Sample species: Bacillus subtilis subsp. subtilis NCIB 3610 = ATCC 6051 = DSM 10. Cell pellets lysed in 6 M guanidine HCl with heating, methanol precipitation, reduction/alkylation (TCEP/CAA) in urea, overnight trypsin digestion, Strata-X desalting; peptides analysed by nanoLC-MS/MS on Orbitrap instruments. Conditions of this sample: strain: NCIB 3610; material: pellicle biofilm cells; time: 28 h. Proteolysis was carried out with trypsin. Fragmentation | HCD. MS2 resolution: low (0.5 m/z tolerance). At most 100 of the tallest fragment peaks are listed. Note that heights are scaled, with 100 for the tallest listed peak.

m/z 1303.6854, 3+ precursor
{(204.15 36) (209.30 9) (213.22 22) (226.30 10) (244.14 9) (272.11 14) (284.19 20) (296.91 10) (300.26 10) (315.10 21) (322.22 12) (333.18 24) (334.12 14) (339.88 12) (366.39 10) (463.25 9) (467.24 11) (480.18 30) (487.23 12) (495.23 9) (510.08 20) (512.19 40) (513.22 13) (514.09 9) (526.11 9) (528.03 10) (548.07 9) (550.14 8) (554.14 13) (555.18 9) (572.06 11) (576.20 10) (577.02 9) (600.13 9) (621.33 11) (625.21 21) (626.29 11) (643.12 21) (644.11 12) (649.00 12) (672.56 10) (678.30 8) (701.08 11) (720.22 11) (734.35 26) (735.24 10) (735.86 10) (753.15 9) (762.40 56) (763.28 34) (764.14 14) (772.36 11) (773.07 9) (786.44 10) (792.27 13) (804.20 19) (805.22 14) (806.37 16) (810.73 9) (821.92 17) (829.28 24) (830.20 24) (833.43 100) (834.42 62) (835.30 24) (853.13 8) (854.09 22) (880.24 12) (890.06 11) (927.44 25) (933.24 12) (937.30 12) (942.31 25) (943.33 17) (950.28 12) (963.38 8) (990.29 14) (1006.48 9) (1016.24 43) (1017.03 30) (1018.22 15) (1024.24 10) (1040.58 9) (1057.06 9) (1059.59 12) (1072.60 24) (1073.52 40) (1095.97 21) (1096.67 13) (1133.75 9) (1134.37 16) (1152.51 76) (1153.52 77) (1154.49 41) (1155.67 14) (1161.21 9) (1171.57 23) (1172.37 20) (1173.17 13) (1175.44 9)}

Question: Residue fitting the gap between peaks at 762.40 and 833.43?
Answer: The distance between the peaks is 71.03, which fits the residue mass of alanine (A), 71.04.

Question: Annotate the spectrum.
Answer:
y(2) 204.15
y(3) 333.18
y(4) 480.18
y(5) 643.12
y(6) 772.36
y(7) 829.28
y(8) 942.31
y(10) 1152.51
y(18)^2+ 1016.24
y(19)^2+ 1072.60
b(2) 213.22
b(3) 284.19
b(5) 512.19
b(7) 762.40
b(8) 833.43
b(11)-H2O 1153.52
b(6) or y(5)-H2O 625.21
b(5) 13C 513.22
y(5) 13C 644.11
b(7) 13C 763.28
b(8) 13C 834.42
y(8) 13C 943.33
b(11)-H2O 13C 1154.49

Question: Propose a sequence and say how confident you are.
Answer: VIALDLHAPQIQGFFDIPIDHLM(ox)GVPILGEYFEGK
Conf.: confident, 99%

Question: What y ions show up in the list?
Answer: y2, y3, y4, y5, y6, y7, y8, y10, y18 and y19.

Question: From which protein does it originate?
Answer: Ribose-phosphate pyrophosphokinase (prs, P14193), residues 130 to 164.